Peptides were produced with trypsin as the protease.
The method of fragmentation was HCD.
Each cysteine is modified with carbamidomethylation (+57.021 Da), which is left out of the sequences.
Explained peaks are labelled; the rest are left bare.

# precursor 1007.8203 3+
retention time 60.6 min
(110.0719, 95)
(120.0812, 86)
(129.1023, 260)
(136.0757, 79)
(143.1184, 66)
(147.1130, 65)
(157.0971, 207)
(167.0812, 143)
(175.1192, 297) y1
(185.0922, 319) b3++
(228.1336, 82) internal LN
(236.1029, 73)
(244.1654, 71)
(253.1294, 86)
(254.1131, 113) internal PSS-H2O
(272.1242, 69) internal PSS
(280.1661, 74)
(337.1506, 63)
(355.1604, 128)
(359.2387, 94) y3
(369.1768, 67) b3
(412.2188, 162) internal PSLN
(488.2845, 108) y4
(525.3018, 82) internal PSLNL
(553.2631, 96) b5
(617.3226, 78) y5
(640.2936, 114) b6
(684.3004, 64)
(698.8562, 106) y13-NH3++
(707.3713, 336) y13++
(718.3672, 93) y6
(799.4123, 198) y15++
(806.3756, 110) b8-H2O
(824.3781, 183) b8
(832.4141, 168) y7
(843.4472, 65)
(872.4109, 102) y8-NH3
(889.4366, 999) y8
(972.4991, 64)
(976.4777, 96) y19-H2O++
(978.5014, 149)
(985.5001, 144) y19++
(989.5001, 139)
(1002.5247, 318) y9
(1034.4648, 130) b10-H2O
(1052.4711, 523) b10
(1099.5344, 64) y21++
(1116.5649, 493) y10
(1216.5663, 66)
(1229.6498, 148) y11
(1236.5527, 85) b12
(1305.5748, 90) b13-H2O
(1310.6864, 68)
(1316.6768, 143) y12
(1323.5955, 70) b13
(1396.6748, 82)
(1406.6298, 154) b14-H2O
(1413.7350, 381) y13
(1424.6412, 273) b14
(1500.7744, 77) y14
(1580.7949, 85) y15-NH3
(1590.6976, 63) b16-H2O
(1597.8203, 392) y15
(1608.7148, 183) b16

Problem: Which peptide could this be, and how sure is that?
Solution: [Gln->pyro-Glu]-QEKPSSPSPMPSSTPSPSLNLGNTEEAIR
How sure: firm

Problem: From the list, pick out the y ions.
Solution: y1, y3, y4, y5, y6, y7, y8, y9, y10, y11, y12, y13, y14, y15, y19 and y21.

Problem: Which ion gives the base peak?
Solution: That peak, m/z 889.4366, is y8: the last 8 residues (GNTEEAIR), charge 1+.

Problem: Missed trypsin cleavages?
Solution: No, none.